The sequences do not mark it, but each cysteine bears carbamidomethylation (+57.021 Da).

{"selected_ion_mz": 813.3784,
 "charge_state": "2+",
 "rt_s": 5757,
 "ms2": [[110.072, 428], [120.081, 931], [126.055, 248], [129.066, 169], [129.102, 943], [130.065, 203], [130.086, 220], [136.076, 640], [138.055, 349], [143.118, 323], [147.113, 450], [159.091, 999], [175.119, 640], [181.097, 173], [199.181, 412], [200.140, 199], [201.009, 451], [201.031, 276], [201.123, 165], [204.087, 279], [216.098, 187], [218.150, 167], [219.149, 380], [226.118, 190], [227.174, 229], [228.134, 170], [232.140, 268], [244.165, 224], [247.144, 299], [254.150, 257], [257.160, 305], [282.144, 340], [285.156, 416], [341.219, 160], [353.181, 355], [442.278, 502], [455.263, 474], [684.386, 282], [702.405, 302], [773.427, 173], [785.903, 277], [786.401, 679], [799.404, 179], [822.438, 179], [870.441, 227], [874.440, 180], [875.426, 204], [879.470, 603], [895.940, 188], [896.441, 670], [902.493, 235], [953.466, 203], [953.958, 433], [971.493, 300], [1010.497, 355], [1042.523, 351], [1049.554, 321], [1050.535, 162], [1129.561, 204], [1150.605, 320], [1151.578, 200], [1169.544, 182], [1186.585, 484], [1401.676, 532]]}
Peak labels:
| m/z | ion |
|---|---|
| 147.11 | y1 |
| 218.15 | y2 |
| 773.43 | y7 |
| 902.49 | y8 |
| 1049.55 | y9 |
| 1150.61 | y10 |
| 129.10 | y1-H2O |
| 130.09 | y1-NH3 |
| 200.14 | y2-H2O |
| 201.12 | y2-NH3 |
| 120.08 | F immonium |
Peptide matches:
1) SSDGETFEVDVEIAK (probable, 90%)
PTMs: none
Monoisotopic mass: 1624.7468 Da
Backbone bonds with an ion: 6 of 14
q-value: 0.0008
Protein: Uncharacterized protein (GEV33_013308, A0A8J6H7V6)
Protein's organism: Tenebrio molitor
Precursor neutral mass: 1624.742 Da
Order not fixed by the main ion series: S1-E5, V9-I13

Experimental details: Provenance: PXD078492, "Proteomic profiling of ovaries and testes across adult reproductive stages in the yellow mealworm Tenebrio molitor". Organism of origin: Tenebrio molitor. Sample details: material: ovary; time: 1 days post-eclosion. Enzyme used for proteolysis: trypsin. Instrument = Q Exactive HF; fragmentation = HCD.